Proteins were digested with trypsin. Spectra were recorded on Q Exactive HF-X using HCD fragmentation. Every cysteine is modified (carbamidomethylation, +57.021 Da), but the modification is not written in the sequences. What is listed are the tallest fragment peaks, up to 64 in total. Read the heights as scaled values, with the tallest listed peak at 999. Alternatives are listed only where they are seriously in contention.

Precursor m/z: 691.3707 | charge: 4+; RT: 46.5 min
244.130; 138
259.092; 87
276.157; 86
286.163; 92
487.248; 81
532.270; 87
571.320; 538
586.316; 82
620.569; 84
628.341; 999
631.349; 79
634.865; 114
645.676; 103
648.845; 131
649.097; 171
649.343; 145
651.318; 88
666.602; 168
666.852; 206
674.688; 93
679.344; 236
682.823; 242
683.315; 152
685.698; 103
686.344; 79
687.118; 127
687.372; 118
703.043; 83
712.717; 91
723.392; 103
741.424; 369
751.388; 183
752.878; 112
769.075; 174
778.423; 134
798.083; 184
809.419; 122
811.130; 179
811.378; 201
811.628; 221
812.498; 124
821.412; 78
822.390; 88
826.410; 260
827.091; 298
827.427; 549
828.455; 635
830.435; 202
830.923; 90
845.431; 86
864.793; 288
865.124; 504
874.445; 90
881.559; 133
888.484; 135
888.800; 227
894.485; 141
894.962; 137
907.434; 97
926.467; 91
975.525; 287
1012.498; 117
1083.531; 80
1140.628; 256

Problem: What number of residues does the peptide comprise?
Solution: The peptide is 26 residues long.

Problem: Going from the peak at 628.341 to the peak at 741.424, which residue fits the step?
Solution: The gap amounts to 113.083; the matching residue is leucine or isoleucine (L/I) at residue mass 113.084.

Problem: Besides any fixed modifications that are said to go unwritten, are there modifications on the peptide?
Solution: No.

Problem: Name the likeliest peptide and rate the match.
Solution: VALSSHLGRPKDGPEDKFSLGPVAER, 99%

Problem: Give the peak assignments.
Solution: 244.130: int(KD); 286.163: y5^2; 571.320: y5; 628.341: y6; 631.349: b12^2; 645.676: b18^3; 648.845: y24^4; 649.097: y24^4+i; 649.343: y24^4+2i; 666.602: y25^4; 666.852: y25^4+i; 674.688: b19^3; 685.698: y19^3; 687.118: parent-NH3^4; 687.372: parent-NH3^4+i; 723.392: y20^3; 741.424: y7; 751.388: y14^2; 769.075: y21^3; 798.083: y22^3; 821.412: b16-H2O^2; 827.091: y23^3; 827.427: y23^3+i; 828.455: y8; 830.435: b16^2; 864.793: y24^3; 865.124: y24^3+i; 888.484: y25^3; 894.485: b17^2; 975.525: y9